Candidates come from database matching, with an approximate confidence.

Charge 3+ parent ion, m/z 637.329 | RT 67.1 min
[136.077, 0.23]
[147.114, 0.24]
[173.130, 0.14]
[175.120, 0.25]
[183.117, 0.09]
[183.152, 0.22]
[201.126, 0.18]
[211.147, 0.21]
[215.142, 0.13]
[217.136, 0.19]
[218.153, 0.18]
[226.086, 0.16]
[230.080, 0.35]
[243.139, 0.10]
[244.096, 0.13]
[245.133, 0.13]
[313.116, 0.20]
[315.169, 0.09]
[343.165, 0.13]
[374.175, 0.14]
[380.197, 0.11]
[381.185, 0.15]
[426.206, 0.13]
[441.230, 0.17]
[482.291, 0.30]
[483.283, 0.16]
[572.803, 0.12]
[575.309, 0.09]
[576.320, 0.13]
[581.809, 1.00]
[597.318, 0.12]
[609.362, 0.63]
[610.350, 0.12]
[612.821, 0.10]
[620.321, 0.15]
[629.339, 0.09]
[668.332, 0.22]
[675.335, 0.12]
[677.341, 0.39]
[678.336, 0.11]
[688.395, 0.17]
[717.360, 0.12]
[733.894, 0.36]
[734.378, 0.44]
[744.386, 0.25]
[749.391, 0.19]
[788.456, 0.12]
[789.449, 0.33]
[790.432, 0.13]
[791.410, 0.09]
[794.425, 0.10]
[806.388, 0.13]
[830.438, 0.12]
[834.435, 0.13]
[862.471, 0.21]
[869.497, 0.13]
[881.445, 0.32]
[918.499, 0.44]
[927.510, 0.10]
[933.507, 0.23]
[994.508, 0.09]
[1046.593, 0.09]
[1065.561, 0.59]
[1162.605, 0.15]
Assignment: ENSLLEETLHFDHAVR
Probability correct: 99%
Modified residues: none
Formula: C83H128N24O28
Calculated mass: 1908.9330 Da
Cleavages seen: 10 of 15
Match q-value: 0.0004
Source protein: U3 small nucleolar ribonucleoprotein protein MPP10 (MPHOSPH10, O00566)
Position in protein: 397-412
Observed mass: 1908.965 Da
Specificity: one end was not made by the enzyme
Fragment ions: 175.120 is y1; 226.086 is b2-H2O; 244.096 is b2; 313.116 is b3-H2O; 315.169 is NSL internal; 426.206 is b4-H2O; 441.230 is y7 2+; 482.291 is y4; 597.318 is y5; 612.821 is y10 2+; 668.332 is b6-H2O; 677.341 is y11 2+; 733.894 is y12 2+; 744.386 is y6; 790.432 is y13 2+; 881.445 is y7

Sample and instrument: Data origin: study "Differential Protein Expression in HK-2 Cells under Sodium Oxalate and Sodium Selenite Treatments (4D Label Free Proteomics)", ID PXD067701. The sample comes from Homo sapiens. Sample conditions: strain: HK-2; material: cells; treatment: sodium oxalate. Digested with trypsin. Tandem mass spectra were obtained on Q Exactive by means of HCD fragmentation.